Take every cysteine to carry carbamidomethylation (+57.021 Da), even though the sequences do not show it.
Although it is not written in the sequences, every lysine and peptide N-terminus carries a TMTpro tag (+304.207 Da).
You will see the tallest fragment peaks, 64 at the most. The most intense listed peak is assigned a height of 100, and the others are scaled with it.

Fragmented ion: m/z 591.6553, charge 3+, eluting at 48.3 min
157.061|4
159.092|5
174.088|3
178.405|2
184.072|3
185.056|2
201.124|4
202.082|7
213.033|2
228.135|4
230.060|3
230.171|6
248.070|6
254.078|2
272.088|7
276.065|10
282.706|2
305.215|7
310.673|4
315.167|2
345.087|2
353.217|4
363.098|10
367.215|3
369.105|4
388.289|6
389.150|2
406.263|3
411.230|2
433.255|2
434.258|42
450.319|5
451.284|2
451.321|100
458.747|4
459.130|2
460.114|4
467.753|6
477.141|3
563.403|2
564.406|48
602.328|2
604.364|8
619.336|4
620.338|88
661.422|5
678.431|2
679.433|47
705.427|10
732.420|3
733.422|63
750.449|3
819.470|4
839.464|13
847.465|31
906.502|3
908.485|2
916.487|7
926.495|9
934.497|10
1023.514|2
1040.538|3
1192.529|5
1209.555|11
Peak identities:
y(1) +K 451.321
y(2) +L 564.406
y(2)++ 282.706
y(3) +D 679.433
y(4) +C 839.464
y(5) +S 926.495
y(6) +N 1040.538
b(1) +E 434.258
b(2) +W 620.338
b(3) +L 733.422
b(4) +N 847.465
b(5) +S 934.497
b(7) +CD 1209.555
y(3)-H2O 661.422
y(4)-H2O++ 411.230
y(5)-H2O 908.485
y(6)-NH3 1023.514
b(2)-H2O 602.328
b(5)-H2O 916.487
b(7)-NH3 1192.529
a(1) 406.263
a(3) 705.427
a(4) 819.470
a(5) 906.502
internal NS-CO 174.088
internal NS-H2O 184.072
internal NS 202.082
internal LN 228.135
internal SC-H2O 230.060
internal SC 248.070
internal CD 276.065
internal LNS 315.167
internal SCD-H2O 345.087
internal SCD 363.098
internal CDL 389.150
internal NSCD 477.141
W immonium 159.092
intact tag 305.215
Peptide candidates:
1) EWLNSCDLK | 99%
Mods: only the fixed ones
Precursor mass error: +0.9 ppm
Intensity explained: 86%
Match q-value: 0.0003
Order not fixed by the main ion series: none

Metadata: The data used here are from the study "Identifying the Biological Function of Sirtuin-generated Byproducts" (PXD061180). In terms of species, the sample is from Homo sapiens. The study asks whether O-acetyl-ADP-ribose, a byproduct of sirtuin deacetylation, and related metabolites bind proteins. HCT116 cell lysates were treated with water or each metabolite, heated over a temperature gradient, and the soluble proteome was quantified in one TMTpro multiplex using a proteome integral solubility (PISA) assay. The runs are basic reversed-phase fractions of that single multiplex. Conditions of this sample: strain: HCT116; material: cell lysate; extract: soluble fraction after 48-58 °C heat gradient; multiplexed treatments: water control, O-acetyl-ADP-ribose, ADP-ribose, nicotinamide, NAD, AMP (1 mM each). For digestion, trypsin was used. Instrument and fragmentation method: Orbitrap Fusion Lumos, HCD.